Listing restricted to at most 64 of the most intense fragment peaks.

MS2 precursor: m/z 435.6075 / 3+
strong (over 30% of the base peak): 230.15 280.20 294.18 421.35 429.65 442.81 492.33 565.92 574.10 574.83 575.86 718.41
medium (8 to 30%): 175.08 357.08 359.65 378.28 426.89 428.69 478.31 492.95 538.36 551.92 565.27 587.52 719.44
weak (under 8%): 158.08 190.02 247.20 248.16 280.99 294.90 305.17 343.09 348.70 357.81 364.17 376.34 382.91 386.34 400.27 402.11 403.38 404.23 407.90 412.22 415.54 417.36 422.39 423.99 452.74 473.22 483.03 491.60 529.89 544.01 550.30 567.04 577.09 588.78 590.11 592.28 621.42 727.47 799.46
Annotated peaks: y1 at 175.08 | y3 at 421.35 | y4 at 550.30 | y5 at 621.42 | y6 at 718.41 | y6++ at 359.65 | b1 at 587.52 | b1++ at 294.18 | b3++ at 378.28 | b4++ at 442.81 | b5++ at 492.33 | b6++ at 565.92 | precursor-H2O+++ at 429.65 | y3 M+1 at 422.39 | y6 M+1 at 719.44
Top candidate: (tmt)-K(tmt)PAEVFR (99%)
Elemental formula: C55[13C]8H103N13[15N]2O14
Monoisotopic mass: 1303.8018 Da
Share of listed intensity explained: 45%
Bonds covered: 6 of 6
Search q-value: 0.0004
From protein: Protein Jade-3 (JADE3, Q92613)
Taxon: Homo sapiens
Precursor neutral mass: 1303.801 Da
Residues whose order the peaks leave open: none

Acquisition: Sample organism: Homo sapiens. The enzyme used for digestion was trypsin. Run on Orbitrap Fusion Lumos, fragmented with CID. Fragments were measured at unit resolution, so match them within 0.5 m/z.